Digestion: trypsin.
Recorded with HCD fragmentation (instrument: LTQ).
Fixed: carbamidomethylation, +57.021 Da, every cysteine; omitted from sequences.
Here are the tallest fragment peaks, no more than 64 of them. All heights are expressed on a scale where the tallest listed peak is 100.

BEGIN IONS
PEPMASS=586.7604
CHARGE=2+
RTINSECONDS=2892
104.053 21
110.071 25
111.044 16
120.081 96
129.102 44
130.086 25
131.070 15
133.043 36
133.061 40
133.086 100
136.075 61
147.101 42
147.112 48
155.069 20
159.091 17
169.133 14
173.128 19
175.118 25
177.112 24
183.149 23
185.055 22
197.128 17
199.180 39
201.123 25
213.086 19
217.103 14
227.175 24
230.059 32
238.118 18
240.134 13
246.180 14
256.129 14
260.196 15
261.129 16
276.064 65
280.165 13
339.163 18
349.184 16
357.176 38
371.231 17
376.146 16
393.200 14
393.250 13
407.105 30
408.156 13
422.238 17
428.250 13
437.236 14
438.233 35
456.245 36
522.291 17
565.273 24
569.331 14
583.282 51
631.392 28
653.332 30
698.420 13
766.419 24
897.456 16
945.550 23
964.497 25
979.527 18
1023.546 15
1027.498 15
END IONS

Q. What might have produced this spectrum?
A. CDMLMEFVK
Confidence: 0.99

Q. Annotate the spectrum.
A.
| m/z | ion |
|---|---|
| 147.112 | y(1) |
| 246.180 | y(2) |
| 393.250 | y(3) |
| 522.291 | y(4) |
| 653.332 | y(5) |
| 766.419 | y(6) |
| 897.456 | y(7) |
| 276.064 | b(2) |
| 407.105 | b(3) |
| 129.102 | y(1)-H2O |
| 130.086 | y(1)-NH3 |
| 133.043 | a(1) |
| 408.156 | internal MEF |
| 104.053 | imm(M) |
| 120.081 | imm(F) |

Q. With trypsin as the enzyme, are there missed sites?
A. No, none.

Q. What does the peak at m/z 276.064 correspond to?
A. mz=276.064; ion=b(2); description=the first 2 residues (CD), charge 1+